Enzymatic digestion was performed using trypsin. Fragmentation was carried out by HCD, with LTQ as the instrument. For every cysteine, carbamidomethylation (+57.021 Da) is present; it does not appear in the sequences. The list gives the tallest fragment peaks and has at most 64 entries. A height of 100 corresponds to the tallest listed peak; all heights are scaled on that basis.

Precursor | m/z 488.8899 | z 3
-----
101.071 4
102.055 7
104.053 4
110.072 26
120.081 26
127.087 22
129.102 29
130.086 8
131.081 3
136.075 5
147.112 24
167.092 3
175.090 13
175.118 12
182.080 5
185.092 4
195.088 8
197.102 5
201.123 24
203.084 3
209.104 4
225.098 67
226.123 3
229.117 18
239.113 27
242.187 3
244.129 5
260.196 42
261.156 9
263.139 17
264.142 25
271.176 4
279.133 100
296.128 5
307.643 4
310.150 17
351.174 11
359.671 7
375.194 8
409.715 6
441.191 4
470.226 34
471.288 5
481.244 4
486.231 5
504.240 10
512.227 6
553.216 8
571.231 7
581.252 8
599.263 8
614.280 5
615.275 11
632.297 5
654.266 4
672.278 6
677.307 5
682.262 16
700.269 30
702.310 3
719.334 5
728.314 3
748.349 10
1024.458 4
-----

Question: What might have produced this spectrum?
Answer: AMTHASFSQENNK
Match confidence: confident
Not ruled out: none

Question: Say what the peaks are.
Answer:
y1	147.112
y2	261.156
y2^2	131.081
y3	375.194
y4	504.240
y5	632.297
y6	719.334
y9	1024.458
b2	203.084
b4	441.191
b5	512.227
b6	599.263
y1-18	129.102
y1-17	130.086
y2-17	244.129
y4-18	486.231
y5-18	614.280
y5-17	615.275
y5-18^2	307.643
y6-17	702.310
b6-18	581.252
b7-18	728.314
a2	175.090
internal-THA	310.150
immonium Q	101.071
immonium E	102.055
immonium M	104.053
immonium H	110.072
immonium F	120.081